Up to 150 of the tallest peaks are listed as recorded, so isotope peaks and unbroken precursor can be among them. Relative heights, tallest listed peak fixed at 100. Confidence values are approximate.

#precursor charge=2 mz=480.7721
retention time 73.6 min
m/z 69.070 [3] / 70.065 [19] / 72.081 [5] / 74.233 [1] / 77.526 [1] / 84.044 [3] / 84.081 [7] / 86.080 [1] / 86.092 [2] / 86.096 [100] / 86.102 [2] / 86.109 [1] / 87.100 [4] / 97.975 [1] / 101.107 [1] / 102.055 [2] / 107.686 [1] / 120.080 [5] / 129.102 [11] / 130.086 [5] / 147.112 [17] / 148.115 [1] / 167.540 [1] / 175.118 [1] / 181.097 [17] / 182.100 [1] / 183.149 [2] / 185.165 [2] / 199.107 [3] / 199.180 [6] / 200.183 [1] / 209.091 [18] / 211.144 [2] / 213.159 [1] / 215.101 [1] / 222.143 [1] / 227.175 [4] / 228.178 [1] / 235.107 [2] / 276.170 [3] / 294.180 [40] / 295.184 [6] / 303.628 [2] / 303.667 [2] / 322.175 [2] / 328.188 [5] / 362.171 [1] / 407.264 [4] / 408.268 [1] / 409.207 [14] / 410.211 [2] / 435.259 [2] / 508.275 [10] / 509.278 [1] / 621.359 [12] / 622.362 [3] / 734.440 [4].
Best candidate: EPILVDFK
Conf.: high, 99%
Chemical formula: C46H73N9O13
Monoisotopic mass: 959.5328 Da
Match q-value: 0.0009
From protein: Protein SON (SON, P18583)
Protein positions: 2333-2340
Stretches of unproven order: E1-P2
Fragment ions:
y1+ +K	147.11
y2+ +F	294.18
y3+ +D	409.21
y4+ +V	508.28
y5+ +L	621.36
y6+ +I	734.44
y1-H2O+	129.10
y1-NH3+	130.09
y2-H2O+	276.17
b2-H2O+	209.09
b3-H2O+	322.18
b4-H2O+	435.26
a1+	102.06
a2+	199.11
int PI-CO	183.15
int LV-CO	185.17
int IL-CO	199.18
int PI	211.14
int LV	213.16
int VD	215.10
int IL	227.18
int LVD	328.19
int VDF	362.17
immonium P	70.07
immonium V	72.08
immonium E-H2O	84.04
immonium K-NH3	84.08
immonium L/I	86.10
immonium K	101.11
immonium F	120.08
immonium L/I iso1	87.10
y1+ iso1	148.12
int IL-CO iso1	200.18
int IL iso1	228.18
y2+ iso1	295.18
y3+ iso1	410.21
y4+ iso1	509.28
y5+ iso1	622.36

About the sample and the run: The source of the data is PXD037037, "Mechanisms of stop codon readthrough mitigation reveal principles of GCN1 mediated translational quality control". Organisms in this study: Caenorhabditis elegans and Homo sapiens. For digestion, trypsin was used. Instrument: Q Exactive HF (fragmentation by HCD).